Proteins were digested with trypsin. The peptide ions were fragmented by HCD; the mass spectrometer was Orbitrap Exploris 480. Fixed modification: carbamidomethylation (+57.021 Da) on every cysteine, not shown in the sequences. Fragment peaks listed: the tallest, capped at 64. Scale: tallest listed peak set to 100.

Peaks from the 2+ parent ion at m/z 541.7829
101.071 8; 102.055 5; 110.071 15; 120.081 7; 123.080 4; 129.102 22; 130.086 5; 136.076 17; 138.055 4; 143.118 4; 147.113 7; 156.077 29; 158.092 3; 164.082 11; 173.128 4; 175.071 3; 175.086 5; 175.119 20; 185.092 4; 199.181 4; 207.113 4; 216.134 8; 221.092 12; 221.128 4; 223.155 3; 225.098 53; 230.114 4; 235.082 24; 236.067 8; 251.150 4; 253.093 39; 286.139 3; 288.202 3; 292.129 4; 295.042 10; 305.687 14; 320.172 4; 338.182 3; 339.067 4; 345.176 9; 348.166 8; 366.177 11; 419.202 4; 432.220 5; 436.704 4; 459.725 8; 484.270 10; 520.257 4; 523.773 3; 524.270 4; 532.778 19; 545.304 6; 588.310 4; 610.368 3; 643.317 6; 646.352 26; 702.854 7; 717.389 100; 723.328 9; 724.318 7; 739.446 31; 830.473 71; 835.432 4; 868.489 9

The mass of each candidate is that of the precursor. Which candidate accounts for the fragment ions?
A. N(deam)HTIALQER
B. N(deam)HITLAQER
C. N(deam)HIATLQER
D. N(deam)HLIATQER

Option: C; peptide: N(deam)HIATLQER. For the b and y ions, the match counts are 6 for A, 7 for B, 9 for C and 7 for D.

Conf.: secure, 99%
Fragment assignments:
175.119: y1
432.220: y3
545.304: y4
646.352: y5
717.389: y6
830.473: y7
484.270: y8++
253.093: b2
366.177: b3
158.092: y1-NH3
235.082: b2-H2O
236.067: b2-NH3
348.166: b3-H2O
419.202: b4-H2O
225.098: a2
338.182: a3
532.778: precursor-H2O++
223.155: HI-CO internal
251.150: HI internal
101.071: Imm-Q
102.055: Imm-E
110.071: Imm-H